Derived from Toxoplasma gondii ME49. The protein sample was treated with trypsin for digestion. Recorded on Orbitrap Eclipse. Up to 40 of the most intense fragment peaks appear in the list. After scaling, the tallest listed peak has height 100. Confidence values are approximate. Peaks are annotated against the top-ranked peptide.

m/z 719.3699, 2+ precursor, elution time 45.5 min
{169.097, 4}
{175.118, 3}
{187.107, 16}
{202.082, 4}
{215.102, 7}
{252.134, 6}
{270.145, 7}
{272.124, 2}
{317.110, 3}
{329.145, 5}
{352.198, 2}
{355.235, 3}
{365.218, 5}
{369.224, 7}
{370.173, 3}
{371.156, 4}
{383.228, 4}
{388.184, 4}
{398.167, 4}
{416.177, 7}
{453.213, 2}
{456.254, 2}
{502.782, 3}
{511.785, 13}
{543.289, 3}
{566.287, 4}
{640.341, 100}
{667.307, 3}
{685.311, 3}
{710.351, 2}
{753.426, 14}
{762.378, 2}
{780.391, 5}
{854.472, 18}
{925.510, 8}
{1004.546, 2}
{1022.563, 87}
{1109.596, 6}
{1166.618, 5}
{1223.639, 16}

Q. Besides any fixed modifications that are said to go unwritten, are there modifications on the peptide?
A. No, there is none to report.

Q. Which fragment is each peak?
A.
169.10	internal PA
175.12	y_1
187.11	a_2
202.08	internal GGS
215.10	b_2
252.13	internal PAT-H2O
270.15	internal PAT
272.12	b_3
329.15	b_4
352.20	y_3-NH3
369.22	y_3
383.23	internal PATI
388.18	a_5
398.17	b_5-H2O
416.18	b_5
456.25	y_4
502.78	y_10-H2O^2
511.79	y_10^2
543.29	y_5
640.34	y_6
667.31	b_8-H2O
685.31	b_8
753.43	y_7
780.39	b_9-H2O
854.47	y_8
925.51	y_9
1004.55	y_10-H2O
1022.56	y_10
1109.60	y_11
1166.62	y_12
1223.64	y_13

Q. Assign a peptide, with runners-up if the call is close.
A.
* DVGGSPATIPSSPPR (99%)